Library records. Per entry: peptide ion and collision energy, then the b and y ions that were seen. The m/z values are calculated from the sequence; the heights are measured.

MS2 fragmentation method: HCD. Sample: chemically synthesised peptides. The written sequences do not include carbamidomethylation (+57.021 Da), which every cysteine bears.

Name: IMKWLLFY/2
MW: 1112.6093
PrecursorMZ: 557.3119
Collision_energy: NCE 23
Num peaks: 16
182.081 86 y1
245.132 30 b2
329.150 84 y2
373.227 4 b3
393.241 4 b6(2+)
442.234 12 y3
466.775 22 b7(2+)
500.770 1 y7(2+)
555.318 3 y4
559.306 7 b4
672.390 26 b5
741.397 7 y5
785.474 87 b6
869.492 100 y6
932.543 77 b7
1000.532 45 y7

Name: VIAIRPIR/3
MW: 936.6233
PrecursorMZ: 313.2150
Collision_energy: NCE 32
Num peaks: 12
175.119 54 y1
193.132 2 y3(2+)
213.160 3 b2
271.182 7 y4(2+)
288.203 3 y2
327.724 9 y5(2+)
363.243 100 y6(2+)
385.256 62 y3
419.785 61 y7(2+)
541.357 2 y4
654.441 2 y5
725.478 2 y6

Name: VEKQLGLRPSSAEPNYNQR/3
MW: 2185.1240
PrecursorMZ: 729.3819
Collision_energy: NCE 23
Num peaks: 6
698.383 40 b13(2+)
791.379 40 y6
794.895 100 y14(2+)
851.437 80 y15(2+)
915.466 100 y16(2+)
979.514 40 y17(2+)

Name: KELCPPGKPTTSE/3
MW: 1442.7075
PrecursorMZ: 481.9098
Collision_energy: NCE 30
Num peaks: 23
148.060 100 y1
235.092 65 y2
258.145 7 b2
266.133 3 b4(2+)
314.660 1 b5(2+)
336.140 2 y3
371.229 15 b3
408.709 4 y8(2+)
455.744 1 b8(2+)
457.235 15 y9(2+)
504.271 2 b9(2+)
531.260 82 b4
534.241 8 y5
554.795 6 b10(2+)
605.318 10 b11(2+)
628.312 13 b5
648.834 7 b12(2+)
719.357 8 y7
725.365 2 b6
782.387 6 b7
816.410 18 y8
910.482 6 b8
913.463 3 y9

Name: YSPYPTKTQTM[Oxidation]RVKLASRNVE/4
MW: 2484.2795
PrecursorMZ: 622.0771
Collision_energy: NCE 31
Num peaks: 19
148.060 3 y1
251.103 15 b2
348.155 1 b3
592.996 2 y15(3+)
604.305 1 y5
626.679 3 y16(3+)
659.030 100 y17(3+)
675.342 2 y6
710.390 2 y12(2+)
713.384 16 y18(3+)
745.735 33 y19(3+)
747.060 2 b19(3+)
774.420 1 y13(2+)
774.746 7 y20(3+)
788.426 2 y7
824.944 4 y14(2+)
888.991 2 y15(2+)
939.515 2 y16(2+)
988.041 12 y17(2+)

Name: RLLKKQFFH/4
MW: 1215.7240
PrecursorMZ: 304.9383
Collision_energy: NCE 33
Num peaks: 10
156.077 100 y1
225.610 1 y3(2+)
270.192 51 b2
303.145 22 y2
383.277 8 b3
417.735 2 y6(2+)
450.214 5 y3
511.371 6 b4
578.272 2 y4
706.367 5 y5

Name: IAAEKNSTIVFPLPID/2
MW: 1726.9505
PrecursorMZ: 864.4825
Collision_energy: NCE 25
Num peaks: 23
134.045 1 y1
185.128 3 b2
247.129 3 y2
256.166 2 b3
344.182 100 y3
385.208 2 b4
457.266 3 y4
554.318 34 y5
587.827 4 b11(2+)
627.346 3 b6
636.353 7 b12(2+)
692.895 4 b13(2+)
701.387 32 y6
714.378 3 b7
741.422 7 b14(2+)
772.422 4 y14(2+)
800.455 3 y7
815.426 4 b8
913.539 3 y8
928.510 10 b9
1027.578 24 b10
1174.647 29 b11
1384.783 42 b13

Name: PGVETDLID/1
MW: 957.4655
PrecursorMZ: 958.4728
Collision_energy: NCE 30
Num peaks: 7
155.081 19 b2
254.150 50 b3
383.193 76 b4
484.240 33 b5
599.267 100 b6
712.351 59 b7
825.435 36 b8

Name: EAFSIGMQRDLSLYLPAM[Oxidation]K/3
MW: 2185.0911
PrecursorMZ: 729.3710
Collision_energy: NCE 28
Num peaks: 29
147.113 5 y1
201.087 23 b2
294.148 8 y2
348.155 6 b3
365.185 3 y3
369.696 2 y6(2+)
435.187 6 b4
462.238 70 y4
568.264 3 b10(2+)
575.322 21 y5
624.806 2 b11(2+)
661.860 4 y11(2+)
668.322 3 b12(2+)
724.864 3 b13(2+)
725.890 11 y12(2+)
738.385 24 y6
791.410 12 y13(2+)
819.921 100 y14(2+)
851.470 11 y7
876.463 26 y15(2+)
911.464 3 b16(2+)
919.979 42 y16(2+)
938.502 13 y8
993.513 27 y17(2+)
1029.031 2 y18(2+)
1135.520 3 b10
1248.604 2 b11
1335.636 3 b12
1448.720 2 b13

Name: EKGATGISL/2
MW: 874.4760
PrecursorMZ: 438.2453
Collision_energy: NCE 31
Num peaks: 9
132.102 74 y1
219.134 100 y2
258.145 11 b2
315.166 5 b3
386.203 6 b4
544.273 11 b6
561.324 6 y6
657.357 14 b7
744.389 10 b8

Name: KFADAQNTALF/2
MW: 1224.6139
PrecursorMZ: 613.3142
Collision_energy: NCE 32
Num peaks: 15
166.086 67 y1
276.171 5 b2
279.170 48 y2
331.169 4 b6(2+)
347.208 8 b3
388.190 9 b7(2+)
438.714 35 b8(2+)
462.235 12 b4
474.233 7 b9(2+)
533.272 16 b5
661.330 31 b6
775.373 26 b7
876.421 29 b8
947.458 100 b9
1060.542 19 b10

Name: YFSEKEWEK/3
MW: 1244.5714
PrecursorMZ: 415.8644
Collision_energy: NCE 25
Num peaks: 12
147.113 11 y1
276.155 3 y2
311.139 6 b2
360.190 6 y5(2+)
424.711 3 y6(2+)
462.235 8 y3
468.227 100 y7(2+)
541.761 89 y8(2+)
591.277 10 y4
719.372 13 y5
848.415 6 y6
935.447 4 y7

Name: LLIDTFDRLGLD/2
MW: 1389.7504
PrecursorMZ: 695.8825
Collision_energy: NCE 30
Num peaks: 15
134.045 9 y1
227.175 100 b2
247.129 17 y2
304.150 4 y3
340.259 4 b3
455.286 4 b4
573.336 16 y5
582.798 6 y10(2+)
688.362 19 y6
835.431 30 y7
936.479 45 y8
1051.505 90 y9
1144.636 16 b10
1164.589 75 y10
1277.674 7 y11